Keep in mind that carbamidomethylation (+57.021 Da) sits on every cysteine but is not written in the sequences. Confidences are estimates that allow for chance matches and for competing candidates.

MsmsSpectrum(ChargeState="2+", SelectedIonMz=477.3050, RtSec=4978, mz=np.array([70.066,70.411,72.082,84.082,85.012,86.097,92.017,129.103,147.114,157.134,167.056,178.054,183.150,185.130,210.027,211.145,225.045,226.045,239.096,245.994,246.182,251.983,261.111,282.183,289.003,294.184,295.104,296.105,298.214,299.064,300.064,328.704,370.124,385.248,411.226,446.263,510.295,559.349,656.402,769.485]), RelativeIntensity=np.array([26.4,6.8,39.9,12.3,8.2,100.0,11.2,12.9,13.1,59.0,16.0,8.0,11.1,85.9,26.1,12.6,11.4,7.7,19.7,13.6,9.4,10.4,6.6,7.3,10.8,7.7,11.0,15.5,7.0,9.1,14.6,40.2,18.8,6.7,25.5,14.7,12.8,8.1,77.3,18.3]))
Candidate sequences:
  ALLPLAEVK	99%
Chemical formula: C45H80N10O12
Calculated monoisotopic mass: 952.5957 Da
Intensity explained: 72%
Bonds covered: 6 of 8
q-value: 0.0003
Measured neutral mass: 952.595 Da
Peaks accounted for: 86.097 (imm L/I), 185.130 (b_2), 656.402 (y_6), 157.134 (a_2), 328.704 (y_6²⁺), 72.082 (imm V), 70.066 (imm P), 411.226 (int PLAE), 769.485 (y_7), 446.263 (y_4), 147.114 (y_1), 129.103 (y_1-H2O), 510.295 (int PLAEV), 211.145 (int LP), 84.082 (imm K-NH3), 183.150 (int LP-CO), 246.182 (y_2), 559.349 (y_5), 282.183 (int PLA), 298.214 (b_3), 385.248 (y_7²⁺)

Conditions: Digestion: trypsin. The mass spectrometer used for acquisition was Q Exactive.